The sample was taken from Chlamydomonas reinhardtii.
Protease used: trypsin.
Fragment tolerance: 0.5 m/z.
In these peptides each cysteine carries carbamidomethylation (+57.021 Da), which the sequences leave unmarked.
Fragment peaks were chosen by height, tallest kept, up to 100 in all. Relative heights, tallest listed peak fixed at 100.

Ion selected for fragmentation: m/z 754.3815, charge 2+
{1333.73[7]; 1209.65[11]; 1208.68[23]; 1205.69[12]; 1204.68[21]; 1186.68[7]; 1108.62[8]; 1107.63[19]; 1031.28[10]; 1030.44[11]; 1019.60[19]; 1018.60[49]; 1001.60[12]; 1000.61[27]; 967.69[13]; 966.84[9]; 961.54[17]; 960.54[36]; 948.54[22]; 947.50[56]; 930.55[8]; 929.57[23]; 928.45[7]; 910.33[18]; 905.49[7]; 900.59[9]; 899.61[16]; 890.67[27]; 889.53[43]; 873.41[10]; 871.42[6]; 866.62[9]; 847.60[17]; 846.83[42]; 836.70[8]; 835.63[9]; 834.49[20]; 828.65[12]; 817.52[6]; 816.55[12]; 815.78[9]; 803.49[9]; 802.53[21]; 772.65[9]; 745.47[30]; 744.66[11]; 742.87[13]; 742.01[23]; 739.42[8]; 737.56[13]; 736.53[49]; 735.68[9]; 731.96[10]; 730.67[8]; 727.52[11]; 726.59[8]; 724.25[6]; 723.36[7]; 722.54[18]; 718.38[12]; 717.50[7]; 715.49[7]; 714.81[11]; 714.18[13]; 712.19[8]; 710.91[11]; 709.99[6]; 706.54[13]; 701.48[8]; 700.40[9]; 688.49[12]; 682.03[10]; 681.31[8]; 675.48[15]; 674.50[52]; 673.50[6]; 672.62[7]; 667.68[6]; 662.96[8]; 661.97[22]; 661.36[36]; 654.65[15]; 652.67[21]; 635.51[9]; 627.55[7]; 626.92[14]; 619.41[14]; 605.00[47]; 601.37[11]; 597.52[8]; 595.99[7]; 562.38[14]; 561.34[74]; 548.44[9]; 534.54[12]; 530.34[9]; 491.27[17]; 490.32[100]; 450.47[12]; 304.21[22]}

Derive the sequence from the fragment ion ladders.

Precursor at m/z 754.3815 and 2+, hence neutral mass 1506.748 Da.

y fragments, read from the C-terminus, starting with one water and one proton (19.018):
y2 304.21: +285.19 = perhaps E + R, or V + W (order unknown)
y3 490.32: +186.11 = W
y4 561.34: +71.02 = A
y5 674.50: +113.16 = L/I
y6 802.53: +128.03 = K/Q
y7 889.53: +87.00 = S
y8 960.54: +71.01 = A
y9 1107.63: +147.09 = a mass that would fit F, or M(+15.99)
y10 1208.68: +101.05 = T
Subtract the last y ion from the whole peptide (MH+): 299.08 = perhaps L/I + W (order unknown)

The b series goes from the N-terminus, and its starting value is a proton (1.007):
b(n) 548.44: +547.43 = a stretch that the mass alone does not identify
b(n) 619.41: +70.97 = A
b(n) 706.54: +87.13 = S
b(n) 834.49: +127.95 = K/Q
b(n) 947.50: +113.01 = L/I
b(n) 1018.60: +71.10 = A
b(n) 1204.68: +186.08 = W
b(n) 1333.73: +129.05 = E
What is left from the last b ion to MH+ less water: 156.02 = R

These singly charged ions give only part of the sequence: <gap 299.08>T<gap 147.09>AS(K/Q)LAWER. I and L are not distinguished.

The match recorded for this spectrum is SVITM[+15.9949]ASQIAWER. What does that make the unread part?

The gap of 299.08 is SVI, calculated 299.185.
The gap of 147.09 is M[+15.9949], calculated 147.035.
Its calculated mass is 1506.750 Da, and the precursor gives 1506.748.

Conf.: firm
Labelled peaks: y3 at 490.32 | y4 at 561.34 | b9 at 947.50 | y5 at 674.50 | b10 at 1018.60 | y10^2 at 605.00 | y7 at 889.53 | y8 at 960.54 | y11^2 at 661.36 | prec-18^2 at 745.47 | y7 M+1 at 890.67 | b10-18 at 1000.61 | b9-18 at 929.57 | y10 at 1208.68 | b9 M+1 at 948.54 | y2 at 304.21 | y6 at 802.53 | b11 at 1204.68 | b8 at 834.49 | b10 M+1 at 1019.60 | y9 at 1107.63 | y8 M+1 at 961.54 | y3 M+1 at 491.27 | y5 M+1 at 675.48 | b6 at 619.41 | y4 M+1 at 562.38 | b7 at 706.54 | b7-18 at 688.49 | b8-18 at 816.55 | b11 M+1 at 1205.69 | y10 M+1 at 1209.65 | b6-18 at 601.37 | y12^2 at 710.91 | b8 M+1 at 835.63 | b5-18 at 530.34 | b5 at 548.44 | y6 M+1 at 803.49 | y9 M+1 at 1108.62 | b12 at 1333.73 | b11-18 at 1186.68 | y10-18^2 at 595.99 | y7-18 at 871.42